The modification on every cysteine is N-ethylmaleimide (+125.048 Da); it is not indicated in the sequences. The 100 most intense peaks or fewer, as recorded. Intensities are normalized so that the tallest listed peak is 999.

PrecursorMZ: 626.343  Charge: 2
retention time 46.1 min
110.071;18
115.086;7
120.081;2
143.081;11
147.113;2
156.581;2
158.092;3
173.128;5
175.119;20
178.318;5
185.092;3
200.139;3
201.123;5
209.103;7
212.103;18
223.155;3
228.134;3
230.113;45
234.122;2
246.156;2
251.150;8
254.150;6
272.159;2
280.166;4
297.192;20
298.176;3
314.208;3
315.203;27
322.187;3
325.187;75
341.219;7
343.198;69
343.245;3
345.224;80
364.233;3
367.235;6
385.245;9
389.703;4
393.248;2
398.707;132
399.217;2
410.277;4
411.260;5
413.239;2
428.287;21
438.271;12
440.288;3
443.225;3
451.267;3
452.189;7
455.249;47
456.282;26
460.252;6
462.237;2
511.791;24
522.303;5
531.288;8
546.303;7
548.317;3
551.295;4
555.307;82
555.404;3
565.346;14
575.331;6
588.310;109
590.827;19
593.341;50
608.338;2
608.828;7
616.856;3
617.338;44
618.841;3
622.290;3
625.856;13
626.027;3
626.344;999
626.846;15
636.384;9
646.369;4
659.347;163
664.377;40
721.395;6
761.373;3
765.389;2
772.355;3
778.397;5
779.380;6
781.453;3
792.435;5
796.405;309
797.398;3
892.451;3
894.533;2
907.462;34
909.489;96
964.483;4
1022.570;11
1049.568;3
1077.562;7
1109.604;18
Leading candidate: AASLIHAGADGLR (almost certain, 99%)
PTMs: none | Chemical formula: C53H90N18O17 | Backbone bonds with an ion: 12 of 12 | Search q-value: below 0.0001 | Observed mass: 1250.671 Da | Termini: one end was not made by the enzyme | Order not fixed by the main ion series: none
Annotated peaks:
m/z 110.071: immonium H
m/z 115.086: a2
m/z 143.081: b2
m/z 158.092: y1-NH3
m/z 173.128: int SL-CO
m/z 175.119: y1
m/z 201.123: int SL
m/z 209.103: int HA
m/z 212.103: b3-H2O
m/z 223.155: int IH-CO
m/z 230.113: b3
m/z 251.150: int IH
m/z 254.150: int ASL-H2O
m/z 272.159: int ASL
m/z 314.208: int SLI
m/z 315.203: a4
m/z 322.187: int IHA
m/z 325.187: b4-H2O
m/z 343.198: b4
m/z 345.224: y3
m/z 364.233: int LIH
m/z 385.245: int ASLI
m/z 389.703: y8-H2O^2+
m/z 398.707: y8^2+
m/z 428.287: a5
m/z 438.271: b5-H2O
m/z 443.225: y4-NH3
m/z 451.267: int SLIH
m/z 455.249: y9^2+
m/z 456.282: b5
m/z 460.252: y4
m/z 511.791: y10^2+
m/z 531.288: y5
m/z 546.303: y11-H2O^2+
m/z 555.307: y11^2+
m/z 565.346: a6
m/z 575.331: b6-H2O
m/z 588.310: y6
m/z 590.827: y12^2+
m/z 593.341: b6
m/z 617.338: precursor-H2O^2+
m/z 626.344: precursor^2+
m/z 626.846: precursor^2+ M+1
m/z 636.384: a7
m/z 646.369: b7-H2O
m/z 659.347: y7
m/z 664.377: b7
m/z 721.395: b8
m/z 778.397: y8-H2O
m/z 779.380: y8-NH3
m/z 792.435: b9
m/z 796.405: y8
m/z 907.462: b10
m/z 909.489: y9
m/z 964.483: b11
m/z 1022.570: y10
m/z 1049.568: a12
m/z 1077.562: b12
m/z 1109.604: y11

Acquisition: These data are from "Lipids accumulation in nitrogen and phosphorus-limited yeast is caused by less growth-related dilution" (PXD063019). Species in the dataset: Yarrowia lipolytica and Rhodotorula toruloides. Experimental condition: strain: IFO0880; material: cells; method: label-free data-dependent acquisition, Orbitrap Fusion Lumos. Proteolytic enzyme: trypsin. The technique used to fragment the peptides was HCD.